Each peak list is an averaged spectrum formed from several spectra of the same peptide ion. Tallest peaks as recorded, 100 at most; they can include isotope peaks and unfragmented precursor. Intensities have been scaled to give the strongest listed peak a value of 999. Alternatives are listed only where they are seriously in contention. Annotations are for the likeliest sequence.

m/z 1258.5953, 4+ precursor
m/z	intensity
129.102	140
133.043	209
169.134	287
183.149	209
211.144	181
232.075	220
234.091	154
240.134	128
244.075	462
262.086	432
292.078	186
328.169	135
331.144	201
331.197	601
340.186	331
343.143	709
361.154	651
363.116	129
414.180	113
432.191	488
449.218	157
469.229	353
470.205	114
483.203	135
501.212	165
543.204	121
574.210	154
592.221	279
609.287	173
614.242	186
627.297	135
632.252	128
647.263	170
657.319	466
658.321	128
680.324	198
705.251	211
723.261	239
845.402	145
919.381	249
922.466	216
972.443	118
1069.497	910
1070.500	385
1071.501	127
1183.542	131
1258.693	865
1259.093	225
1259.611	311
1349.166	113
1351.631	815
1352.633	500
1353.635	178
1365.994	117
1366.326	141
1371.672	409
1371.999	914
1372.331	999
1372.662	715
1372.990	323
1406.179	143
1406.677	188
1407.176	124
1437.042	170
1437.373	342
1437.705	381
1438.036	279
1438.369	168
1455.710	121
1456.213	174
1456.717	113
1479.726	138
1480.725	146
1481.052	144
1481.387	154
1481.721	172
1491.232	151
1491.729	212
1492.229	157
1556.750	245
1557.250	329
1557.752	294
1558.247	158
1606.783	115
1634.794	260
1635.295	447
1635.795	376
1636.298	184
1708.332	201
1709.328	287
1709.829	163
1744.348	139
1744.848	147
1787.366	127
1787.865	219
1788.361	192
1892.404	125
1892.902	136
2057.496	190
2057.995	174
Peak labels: y3 +PSK 331.197 | y6 +PND 657.319 | y9 +PSM 972.443 | y10 +P 1069.497 | y11 +N 1183.542 | y13 +PA 1351.631 | y14 +K 1479.726 | y25++ 1406.179 | y26++ +V 1455.710 | y27++ +A 1491.232 | y28++ +M 1556.750 | y30++ +GV 1634.794 | y31++ +F 1708.332 | y33++ +SA 1787.366 | y38+++ 1371.672 | y40+++ +PV 1437.042 | y41+++ +M 1480.725 | b2 +C[Carbamidomethyl]T 262.086 | b3 +V 361.154 | b4 +A 432.191 | b5 +C[Carbamidomethyl] 592.221 | b6 +M 723.261 | b8 +PV 919.381 | y1-H2O 129.102 | b2-H2O 244.075 | b3-H2O 343.143 | b4-H2O 414.180 | b5-H2O 574.210 | b6-H2O 705.251 | a1 133.043 | a2 234.091 | PI-CO internal 183.149 | PI internal 211.144 | AC[Carbamidomethyl] internal 232.075 | C[Carbamidomethyl]M internal 292.078 | MPV internal 328.169 | VAC[Carbamidomethyl] internal 331.144 | PIE internal 340.186 | AC[Carbamidomethyl]M internal 363.116 | PIEE internal 469.229 | PIEEAS internal 627.297 | y6 M+1 658.321 | y10 M+1 1070.500 | y10 M+2 1071.501 | y13 M+1 1352.633 | y13 M+2 1353.635 | y38+++ M+1 1371.999 | y38+++ M+2 1372.331 | y38+++ M+3 1372.662 | y25++ M+1 1406.677 | y25++ M+2 1407.176 | y40+++ M+1 1437.373 | y40+++ M+2 1437.705 | y40+++ M+3 1438.036 | y26++ M+1 1456.213 | y26++ M+2 1456.717 | y41+++ M+1 1481.052 | y41+++ M+2 1481.387 | y41+++ M+3 1481.721 | y27++ M+1 1491.729 | y27++ M+2 1492.229 | y28++ M+1 1557.250 | y28++ M+2 1557.752 | y28++ M+3 1558.247 | y30++ M+1 1635.295 | y30++ M+2 1635.795 | y30++ M+3 1636.298 | y33++ M+1 1787.865 | y33++ M+2 1788.361
Sequences that fit:
#1 C[Carbamidomethyl]TVAC[Carbamidomethyl]MPVPIEEASAFGVMAVDENDKIIEFVEKPANPPSMPNDPSK (almost certain)
Modified residues: carbamidomethylation on C1 and carbamidomethylation on C5 | Elemental formula: C218H344N54O72S5 | Theoretical neutral mass: 5030.3520 Da | Explained intensity: 77% | Bonds covered: 20 of 45 | Source protein: Glucose-1-phosphate adenylyltransferase (glgC, P0A6V1) | Taxon: Escherichia coli

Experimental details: Species: Escherichia coli. The fragmentation method was HCD.